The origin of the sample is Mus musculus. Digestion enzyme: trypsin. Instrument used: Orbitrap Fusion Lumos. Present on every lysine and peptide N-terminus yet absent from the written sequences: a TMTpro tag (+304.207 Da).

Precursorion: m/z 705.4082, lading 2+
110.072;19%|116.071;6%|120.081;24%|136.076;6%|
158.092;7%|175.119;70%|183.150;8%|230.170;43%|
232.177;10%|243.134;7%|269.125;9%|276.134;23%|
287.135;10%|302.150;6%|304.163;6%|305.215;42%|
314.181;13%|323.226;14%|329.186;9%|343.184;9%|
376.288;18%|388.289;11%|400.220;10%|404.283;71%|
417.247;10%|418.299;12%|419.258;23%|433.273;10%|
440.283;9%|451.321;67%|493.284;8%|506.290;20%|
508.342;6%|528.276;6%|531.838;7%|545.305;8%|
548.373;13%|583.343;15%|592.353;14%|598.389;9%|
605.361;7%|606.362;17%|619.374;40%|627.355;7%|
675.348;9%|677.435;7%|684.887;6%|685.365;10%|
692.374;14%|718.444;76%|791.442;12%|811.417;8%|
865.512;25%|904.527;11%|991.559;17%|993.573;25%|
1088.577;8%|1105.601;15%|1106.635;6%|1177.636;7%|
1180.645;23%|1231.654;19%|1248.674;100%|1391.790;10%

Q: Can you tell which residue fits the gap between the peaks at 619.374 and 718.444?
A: Difference 99.070, in line with valine (V) (residue mass 99.068).

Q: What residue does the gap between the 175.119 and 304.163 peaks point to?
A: A residue mass of 129.043, that of glutamate (E), matches the observed gap of 129.044.

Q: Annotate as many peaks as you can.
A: F immonium = 120.081 | y1-NH3 = 158.092 | y1 = 175.119 | y2-NH3 = 287.135 | y2 = 304.163 | cleaved tag = 305.215 | y3-NH3 = 400.220 | y3 = 417.247 | b1 = 419.258 | b2 = 506.290 | y4-NH3 = 528.276 | y4 = 545.305 | b3 = 619.374 | y5-NH3 = 675.348 | y5 = 692.374 | b4 = 718.444 | y6 = 791.442 | b5 = 865.512 | y7 = 904.527 | y8 = 991.559 | b6 = 993.573

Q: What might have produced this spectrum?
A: NSLVFQLER
How sure: high